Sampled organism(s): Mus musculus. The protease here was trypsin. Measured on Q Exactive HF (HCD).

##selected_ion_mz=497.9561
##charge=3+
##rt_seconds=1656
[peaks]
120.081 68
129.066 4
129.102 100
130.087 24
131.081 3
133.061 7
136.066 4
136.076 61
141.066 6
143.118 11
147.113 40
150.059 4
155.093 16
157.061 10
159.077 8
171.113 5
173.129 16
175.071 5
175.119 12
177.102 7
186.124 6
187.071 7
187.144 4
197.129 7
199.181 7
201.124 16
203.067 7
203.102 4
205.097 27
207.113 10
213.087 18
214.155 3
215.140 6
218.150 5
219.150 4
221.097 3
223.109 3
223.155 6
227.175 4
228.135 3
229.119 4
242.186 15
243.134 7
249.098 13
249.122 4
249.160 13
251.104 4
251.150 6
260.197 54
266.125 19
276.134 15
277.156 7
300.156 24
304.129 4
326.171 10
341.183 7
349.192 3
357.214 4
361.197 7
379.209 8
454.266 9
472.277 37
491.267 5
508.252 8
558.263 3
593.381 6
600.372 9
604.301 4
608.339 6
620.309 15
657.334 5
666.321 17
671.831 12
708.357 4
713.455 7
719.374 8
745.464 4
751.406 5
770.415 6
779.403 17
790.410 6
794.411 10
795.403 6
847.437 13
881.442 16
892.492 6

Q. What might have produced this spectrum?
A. HQIETGLLKPDLK
How sure: near certain

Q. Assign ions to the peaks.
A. y1-H2O = 129.102; y1-NH3 = 130.087; y1 = 147.113; y2-H2O = 242.186; b2-NH3 = 249.098; y2 = 260.197; b2 = 266.125; int. PDL = 326.171; int. KPD = 341.183; y3-H2O = 357.214; b3-H2O = 361.197; b3 = 379.209; y4-H2O = 454.266; y4 = 472.277; b4 = 508.252; y5 = 600.372; b6 = 666.321; y6 = 713.455; a7 = 751.406; b7 = 779.403; b8 = 892.492

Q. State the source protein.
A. Electrogenic sodium bicarbonate cotransporter 1 (Slc4a4, O88343), residues 189 to 201.

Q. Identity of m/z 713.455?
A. m/z: 713.455 | Ion: y6 | Description: the last 6 residues (LKPDLK), charge 1+

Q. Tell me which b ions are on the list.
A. b2, b3, b4, b6, b7 and b8.

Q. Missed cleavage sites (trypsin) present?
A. Zero.